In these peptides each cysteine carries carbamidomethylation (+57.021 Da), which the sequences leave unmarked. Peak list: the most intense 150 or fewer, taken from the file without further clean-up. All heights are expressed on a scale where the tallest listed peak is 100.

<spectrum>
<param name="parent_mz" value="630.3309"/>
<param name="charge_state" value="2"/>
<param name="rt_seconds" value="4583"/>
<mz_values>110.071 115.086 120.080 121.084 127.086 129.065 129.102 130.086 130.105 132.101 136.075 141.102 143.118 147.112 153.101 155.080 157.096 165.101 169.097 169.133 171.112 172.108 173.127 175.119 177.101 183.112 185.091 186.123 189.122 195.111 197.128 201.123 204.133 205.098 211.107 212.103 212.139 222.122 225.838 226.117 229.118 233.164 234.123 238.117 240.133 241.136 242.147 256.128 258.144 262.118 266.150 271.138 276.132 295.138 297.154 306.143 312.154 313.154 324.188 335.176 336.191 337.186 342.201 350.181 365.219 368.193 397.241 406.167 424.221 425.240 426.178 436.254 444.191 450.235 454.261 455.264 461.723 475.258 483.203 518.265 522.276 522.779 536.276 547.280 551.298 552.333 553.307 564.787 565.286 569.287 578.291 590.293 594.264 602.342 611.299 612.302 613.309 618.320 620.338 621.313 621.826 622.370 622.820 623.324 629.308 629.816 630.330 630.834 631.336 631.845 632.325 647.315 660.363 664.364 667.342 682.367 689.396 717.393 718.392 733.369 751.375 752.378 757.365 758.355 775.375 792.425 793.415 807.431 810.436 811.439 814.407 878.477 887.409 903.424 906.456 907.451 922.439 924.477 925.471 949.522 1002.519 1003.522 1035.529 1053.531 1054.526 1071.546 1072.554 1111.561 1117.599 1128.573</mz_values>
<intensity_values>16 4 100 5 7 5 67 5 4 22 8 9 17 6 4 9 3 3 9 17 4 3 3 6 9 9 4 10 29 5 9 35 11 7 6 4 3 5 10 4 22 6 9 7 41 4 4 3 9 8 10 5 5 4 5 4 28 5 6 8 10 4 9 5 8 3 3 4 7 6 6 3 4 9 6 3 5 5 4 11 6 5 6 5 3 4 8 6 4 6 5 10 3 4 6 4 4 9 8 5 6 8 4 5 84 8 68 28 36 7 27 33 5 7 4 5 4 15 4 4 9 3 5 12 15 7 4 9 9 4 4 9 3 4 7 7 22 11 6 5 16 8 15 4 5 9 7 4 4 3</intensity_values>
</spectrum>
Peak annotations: 132.101 y_1, 189.122 y_2, 336.191 y_3, 450.235 y_4, 578.291 y_5, 1002.519 y_9, 258.144 b_2, 454.261 b_4, 569.287 b_5, 682.367 b_6, 810.436 b_7, 924.477 b_8, 1071.546 b_9, 536.276 b_9++, 1128.573 b_10, 564.787 b_10++, 171.112 y_2-H2O, 240.133 b_2-H2O, 337.186 b_3-H2O, 436.254 b_4-H2O, 664.364 b_6-H2O, 792.425 b_7-H2O, 793.415 b_7-NH3, 906.456 b_8-H2O, 1053.531 b_9-H2O, 1054.526 b_9-NH3, 621.826 p-NH3++, 630.330 p++, 312.154 PVD internal, 425.240 PVDL internal, 667.342 PVDLQN internal, 120.080 imm. F, 121.084 imm. F 13C, 241.136 b_2-H2O 13C, 455.264 b_4 13C, 565.286 b_10++ 13C, 630.834 p++ 13C, 631.336 p++ 13C2, 811.439 b_7 13C, 907.451 b_8-H2O 13C, 1003.522 y_9 13C, 1072.554 b_9 13C
First choice: EKPVDLQNFGL
Conf.: 99%
Modifications: none
Calculated mass: 1258.6558 Da
Mass error: -6.7 ppm
Backbone bonds with an ion: 8 of 10
Species: Homo sapiens
Order not shown by the fragments: E1-K2, P3-V4

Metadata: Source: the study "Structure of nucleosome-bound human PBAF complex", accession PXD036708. Sample source (organism): Homo sapiens. PBAF (expressed in Expi293F cells) mixed 1:1 with acetylated nucleosome plus ADP-BeF3, cross-linked with DSS, acetone precipitated, reduced, alkylated, trypsin digested, C18 desalted; EASY-nLC, Q Exactive DDA, pLink2 analysis. Sample conditions: strain: Expi293F; material: purified recombinant PBAF complex bound to acetylated nucleosome; treatment: DSS cross-linking with ADP-BeF3. Enzyme used for proteolysis: trypsin. The instrument was Q Exactive, and the fragmentation method was HCD.